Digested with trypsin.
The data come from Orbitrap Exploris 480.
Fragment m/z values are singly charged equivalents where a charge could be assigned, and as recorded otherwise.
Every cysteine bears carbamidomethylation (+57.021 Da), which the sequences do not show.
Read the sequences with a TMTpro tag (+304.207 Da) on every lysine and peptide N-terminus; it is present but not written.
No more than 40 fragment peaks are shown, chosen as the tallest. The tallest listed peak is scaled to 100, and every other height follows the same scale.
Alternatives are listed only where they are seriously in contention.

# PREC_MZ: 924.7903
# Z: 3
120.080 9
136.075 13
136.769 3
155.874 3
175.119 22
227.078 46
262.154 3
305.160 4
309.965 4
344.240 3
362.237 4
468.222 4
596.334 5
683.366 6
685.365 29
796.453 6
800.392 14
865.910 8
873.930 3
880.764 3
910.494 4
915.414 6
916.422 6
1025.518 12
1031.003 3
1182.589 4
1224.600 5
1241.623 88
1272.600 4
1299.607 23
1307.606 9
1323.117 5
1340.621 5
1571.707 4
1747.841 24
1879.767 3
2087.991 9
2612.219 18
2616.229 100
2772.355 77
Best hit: GFSSINDQYVDGLRDDSLYFR with an M+1 precursor
Certainty: probable
Other possibilities: none found
PTMs: only the fixed ones
Molecular formula: C117[13C]7H184N30[15N]2O40
Theoretical neutral mass: 2770.3523 Da
Share of listed intensity explained: 44%
Bond coverage: 11 of 20
Measured neutral mass: 2771.349 Da (M+1 peak)
Ions assigned:
Imm-F: 120.080
Imm-Y: 136.075
y_1: 175.119
y_2-NH3: 305.160
b_1: 362.237
y_3-NH3: 468.222
b_3: 596.334
b_4: 683.366
y_5: 685.365
b_5: 796.453
y_6: 800.392
y_14++: 873.930
b_6: 910.494
y_7: 915.414
y_7 isotope: 916.422
b_7: 1025.518
y_10-NH3: 1224.600
y_10: 1241.623
b_9-NH3: 1299.607